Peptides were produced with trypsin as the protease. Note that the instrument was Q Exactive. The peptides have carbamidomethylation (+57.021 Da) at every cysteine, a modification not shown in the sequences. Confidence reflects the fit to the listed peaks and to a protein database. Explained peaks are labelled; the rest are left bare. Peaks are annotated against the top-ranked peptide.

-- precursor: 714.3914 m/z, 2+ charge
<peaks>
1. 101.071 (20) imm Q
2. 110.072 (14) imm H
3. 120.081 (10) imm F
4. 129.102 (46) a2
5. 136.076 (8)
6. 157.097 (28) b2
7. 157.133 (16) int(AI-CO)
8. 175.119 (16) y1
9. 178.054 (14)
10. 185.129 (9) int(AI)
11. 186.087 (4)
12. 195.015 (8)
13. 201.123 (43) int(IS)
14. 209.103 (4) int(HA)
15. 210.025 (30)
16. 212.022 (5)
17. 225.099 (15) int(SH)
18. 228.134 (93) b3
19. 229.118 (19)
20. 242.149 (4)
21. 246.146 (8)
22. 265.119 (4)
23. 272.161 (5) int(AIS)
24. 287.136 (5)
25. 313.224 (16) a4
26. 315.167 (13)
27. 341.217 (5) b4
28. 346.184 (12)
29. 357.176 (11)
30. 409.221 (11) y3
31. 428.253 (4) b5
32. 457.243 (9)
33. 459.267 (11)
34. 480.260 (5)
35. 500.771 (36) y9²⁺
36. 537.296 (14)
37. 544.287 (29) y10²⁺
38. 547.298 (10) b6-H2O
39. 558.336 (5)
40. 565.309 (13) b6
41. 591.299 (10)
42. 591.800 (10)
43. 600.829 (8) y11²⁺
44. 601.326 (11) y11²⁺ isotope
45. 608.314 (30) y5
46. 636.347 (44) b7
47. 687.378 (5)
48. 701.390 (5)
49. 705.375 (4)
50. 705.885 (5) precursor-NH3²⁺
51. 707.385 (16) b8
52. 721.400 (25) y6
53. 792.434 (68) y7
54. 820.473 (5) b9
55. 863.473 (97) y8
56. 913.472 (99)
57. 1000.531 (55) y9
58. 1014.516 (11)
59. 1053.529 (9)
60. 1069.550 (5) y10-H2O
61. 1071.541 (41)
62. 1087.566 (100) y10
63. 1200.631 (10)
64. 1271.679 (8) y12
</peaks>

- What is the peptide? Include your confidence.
  - GVAISHAALAQFSR, 99%